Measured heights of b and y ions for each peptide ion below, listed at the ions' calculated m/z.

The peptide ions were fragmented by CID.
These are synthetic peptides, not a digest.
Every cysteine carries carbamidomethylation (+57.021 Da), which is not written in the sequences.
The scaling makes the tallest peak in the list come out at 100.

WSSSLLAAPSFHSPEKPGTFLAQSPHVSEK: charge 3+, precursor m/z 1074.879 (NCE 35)
361.15 2 b3
363.19 16 y3
392.20 2 y7(2+)
448.18 9 b4
456.23 11 y8(2+)
462.26 9 y4
548.29 1 y10(2+)
561.27 17 b5
599.31 9 y5
672.35 6 y12(2+)
674.35 31 b6
686.34 10 b13(2+)
696.37 45 y6
700.86 20 y13(2+)
745.39 31 b7
749.39 76 y14(2+)
783.40 55 y7
799.39 49 b15(2+)
816.43 63 b8
877.96 14 y16(2+)
911.46 58 y8
913.48 19 b9
926.48 36 y17(2+)
940.47 11 b18(2+)
982.50 82 y9
990.99 38 b19(2+)
1000.51 44 b10
1038.53 81 y19(2+)
1064.53 47 b20(2+)
1095.58 33 y10
1112.06 20 y20(2+)
1147.58 19 b11
1155.58 15 y21(2+)
1156.59 56 b22(2+)
1220.62 7 b23(2+)
1242.65 27 y11
1264.13 18 b24(2+)
1284.64 41 b12
1312.66 11 b25(2+)
1343.70 8 y12
1371.67 50 b13
1381.19 36 b26(2+)
1388.23 9 y26(2+)
1400.72 8 y13
1430.72 5 b27(2+)
1431.74 100 y27(2+)
1468.72 6 b14
1474.24 5 b28(2+)
1475.26 21 y28(2+)
1497.77 76 y14
1538.76 2 b29(2+)
1597.76 13 b15
1625.86 17 y15
1725.86 19 b16
1851.96 8 y17
1879.93 3 b18
1938.99 2 y18
1980.98 1 b19

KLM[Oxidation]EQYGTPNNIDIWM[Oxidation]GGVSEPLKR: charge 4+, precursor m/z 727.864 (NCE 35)
242.19 1 b2
257.18 1 y4(2+)
259.64 1 b4(2+)
303.21 1 y2
314.85 1 y9(3+)
321.70 1 y5(2+)
323.67 1 b5(2+)
363.86 1 y10(3+)
365.22 1 y6(2+)
389.22 2 b3
405.20 1 b6(2+)
416.30 1 y3
425.89 1 y11(3+)
433.71 1 b7(2+)
443.26 1 y8(2+)
463.58 1 y12(3+)
471.77 1 y9(2+)
484.23 8 b8(2+)
513.35 2 y4
518.26 2 b4
532.76 1 b9(2+)
539.62 1 y14(3+)
545.29 2 y10(2+)
577.63 2 y15(3+)
589.78 2 b10(2+)
638.33 32 y11(2+)
642.39 6 y5
646.32 7 b5
646.80 7 b11(2+)
681.68 6 y18(3+)
694.87 67 y12(2+)
700.69 6 y19(3+)
703.34 23 b12(2+)
729.43 1 y6
752.38 100 y13(2+)
755.04 2 y20(3+)
760.86 2 b13(2+)
808.93 20 y14(2+)
809.39 25 b6
817.40 3 b14(2+)
828.49 2 y7
840.74 2 y22(3+)
865.95 20 y15(2+)
866.41 20 b7
885.52 1 y8
889.76 1 y23(3+)
910.44 1 b15(2+)
922.97 23 y16(2+)
927.45 2 y24(3+)
942.54 1 y9
967.46 23 b8
971.50 43 y17(2+)
983.96 1 b16(2+)
1012.47 1 b17(2+)
1022.02 1 y18(2+)
1050.53 1 y19(2+)
1089.57 1 y10
1090.51 1 b19(2+)
1132.06 1 y20(2+)
1178.55 1 b10
1196.09 1 y21(2+)
1198.55 1 b21(2+)
1260.61 1 y22(2+)
1275.65 1 y11
1292.59 1 b11
1334.13 1 y23(2+)
1367.66 1 b24(2+)
1388.74 1 y12
1390.67 1 y24(2+)
1503.76 1 y13
1616.85 1 y14

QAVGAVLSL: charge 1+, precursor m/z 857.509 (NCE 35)
299.17 18 b3
332.22 3 y3
356.19 2 b4
427.23 17 b5
431.29 5 y4
502.32 2 y5
526.30 55 b6
559.34 14 y6
639.38 100 b7
658.41 34 y7
726.41 79 b8
729.45 1 y8

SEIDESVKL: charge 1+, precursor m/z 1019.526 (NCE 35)
330.17 21 b3
359.27 14 y3
445.19 40 b4
446.30 48 y4
574.24 35 b5
575.34 69 y5
661.27 42 b6
690.37 39 y6
760.34 64 b7
803.45 100 y7
888.43 21 b8
932.49 2 y8

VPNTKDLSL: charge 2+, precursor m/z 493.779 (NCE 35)
197.13 2 b2
219.13 7 y2
288.17 1 y5(2+)
311.17 1 b3
328.17 1 b6(2+)
332.22 1 y3
338.70 1 y6(2+)
384.72 1 b7(2+)
395.72 1 y7(2+)
412.22 1 b4
428.23 4 b8(2+)
444.25 100 y8(2+)
447.24 1 y4
540.31 1 b5
575.34 2 y5
655.34 1 b6
676.39 3 y6
768.43 5 b7
790.43 12 y7
855.46 3 b8
887.48 4 y8

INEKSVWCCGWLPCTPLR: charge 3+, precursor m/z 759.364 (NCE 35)
228.13 1 b2
243.14 1 b4(2+)
288.20 1 y2
323.67 1 y5(2+)
357.18 3 b3
372.20 21 y6(2+)
385.26 5 y3
428.74 8 y7(2+)
429.23 8 b7(2+)
485.27 2 b4
486.30 4 y4
509.24 1 b8(2+)
521.78 1 y8(2+)
550.29 3 y9(2+)
572.30 3 b5
589.26 3 b9(2+)
617.77 4 b10(2+)
630.30 5 y10(2+)
646.33 12 y5
671.37 7 b6
710.81 20 b11(2+)
743.39 100 y6
767.35 4 b12(2+)
803.36 5 y12(2+)
815.88 2 b13(2+)
852.89 1 y13(2+)
856.47 18 y7
857.45 15 b7
896.41 2 y14(2+)
946.42 5 b15(2+)
960.46 4 y15(2+)
1017.48 6 b8
1024.98 2 y16(2+)
1042.55 5 y8
1051.49 3 b17(2+)
1099.57 4 y9
1177.51 3 b9
1234.53 1 b10
1259.60 3 y10
1419.63 1 y11
1420.61 3 b11
1533.70 7 b12

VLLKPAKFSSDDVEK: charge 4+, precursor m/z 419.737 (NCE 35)
147.11 1 y1
188.12 1 y3(2+)
213.16 8 b2
227.67 1 b4(2+)
245.63 1 y4(2+)
250.85 1 b7(3+)
276.16 3 y2
276.20 3 b5(2+)
303.14 1 y5(2+)
326.24 1 b3
328.88 1 b9(3+)
346.66 1 y6(2+)
352.17 1 y9(3+)
357.89 1 b10(3+)
375.22 5 y3
390.17 1 y7(2+)
396.23 7 b11(3+)
408.20 3 y11(3+)
434.57 4 b12(3+)
450.90 2 y12(3+)
454.34 1 b4
463.71 1 y8(2+)
467.60 1 b13(3+)
488.60 100 y13(3+)
490.25 7 y4
510.61 1 b14(3+)
526.29 75 y14(3+)
536.33 1 b10(2+)
551.39 1 b5
563.27 1 y10(2+)
593.85 3 b11(2+)
605.28 1 y5
611.80 40 y11(2+)
622.43 1 b6
651.36 12 b12(2+)
675.85 2 y12(2+)
692.31 1 y6
700.89 1 b13(2+)
732.39 1 y13(2+)
750.52 1 b7
779.34 1 y7
926.41 1 y8
1054.51 1 y9
1071.66 1 b10